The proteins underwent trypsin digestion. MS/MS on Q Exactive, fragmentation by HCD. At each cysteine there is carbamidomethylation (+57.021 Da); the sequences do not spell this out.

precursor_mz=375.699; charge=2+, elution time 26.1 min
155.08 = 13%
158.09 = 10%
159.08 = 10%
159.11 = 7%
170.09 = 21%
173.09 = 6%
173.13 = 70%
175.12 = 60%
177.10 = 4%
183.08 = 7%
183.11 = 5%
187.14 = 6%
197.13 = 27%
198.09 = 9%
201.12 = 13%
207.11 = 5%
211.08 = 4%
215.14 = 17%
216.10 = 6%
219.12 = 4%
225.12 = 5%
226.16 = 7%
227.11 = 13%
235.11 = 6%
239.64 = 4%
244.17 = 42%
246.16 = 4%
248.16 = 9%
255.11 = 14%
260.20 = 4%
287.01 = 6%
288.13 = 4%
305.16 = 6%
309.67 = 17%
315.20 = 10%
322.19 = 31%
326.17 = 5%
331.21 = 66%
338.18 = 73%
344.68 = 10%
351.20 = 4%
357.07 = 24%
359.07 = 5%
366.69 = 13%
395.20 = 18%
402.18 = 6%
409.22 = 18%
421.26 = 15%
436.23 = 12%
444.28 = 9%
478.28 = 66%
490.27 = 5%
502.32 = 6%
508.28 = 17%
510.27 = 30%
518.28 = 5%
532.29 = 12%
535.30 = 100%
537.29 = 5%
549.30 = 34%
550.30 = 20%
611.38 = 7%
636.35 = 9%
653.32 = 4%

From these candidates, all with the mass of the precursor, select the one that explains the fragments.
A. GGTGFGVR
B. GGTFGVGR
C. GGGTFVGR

A, i.e. GGTGFGVR. Ion types: b and y; matched: 7 for A, 5 for B and 5 for C.

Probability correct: 99%
Peak annotations: y1-17 at 158.09, internal-GT at 159.08, y1 at 175.12, b3-18 at 198.09, b3 at 216.10, y4(2+) at 239.64, b4-18 at 255.11, y6-18(2+) at 309.67, y3 at 331.21, y7-18(2+) at 338.18, precursor-18(2+) at 366.69, b5-18 at 402.18, y4 at 478.28, y5-17 at 518.28, y5 at 535.30, y6 at 636.35